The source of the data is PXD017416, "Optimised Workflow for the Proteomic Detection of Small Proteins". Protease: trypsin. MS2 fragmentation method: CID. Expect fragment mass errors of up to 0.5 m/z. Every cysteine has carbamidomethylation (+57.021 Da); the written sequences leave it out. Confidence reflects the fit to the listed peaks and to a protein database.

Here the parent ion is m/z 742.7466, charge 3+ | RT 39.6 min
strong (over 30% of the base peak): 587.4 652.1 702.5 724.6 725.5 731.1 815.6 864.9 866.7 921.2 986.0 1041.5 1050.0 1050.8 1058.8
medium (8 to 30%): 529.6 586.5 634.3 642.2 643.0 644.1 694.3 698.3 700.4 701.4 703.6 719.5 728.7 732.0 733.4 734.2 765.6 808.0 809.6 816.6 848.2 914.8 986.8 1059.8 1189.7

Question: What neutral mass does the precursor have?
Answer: 2225.218 Da, from (m/z − 1.00728) × 3.

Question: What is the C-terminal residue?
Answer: Arginine, i.e. R.

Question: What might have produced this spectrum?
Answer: KQELLQSLEVGSVLDGKVQR
Assignment confidence: 0.99

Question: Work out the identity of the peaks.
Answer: 587.4 y5; 642.2 b18 3+; 700.4 y13 2+ or y19 3+; 702.5 y6; 703.6 y6 iso1; 808.0 y15 2+; 809.6 b7-H2O; 815.6 y7; 816.6 y7 iso1; 864.9 y16 2+; 914.8 y8; 921.2 y17 2+; 986.0 y18 2+; 1050.0 y19 2+; 1058.8 y10; 1059.8 y10 iso1

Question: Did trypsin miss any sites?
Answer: Missed after K1 and K17; count 2.

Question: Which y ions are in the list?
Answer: y5, y6, y7, y8, y10, y15, y16, y17, y18 and y19.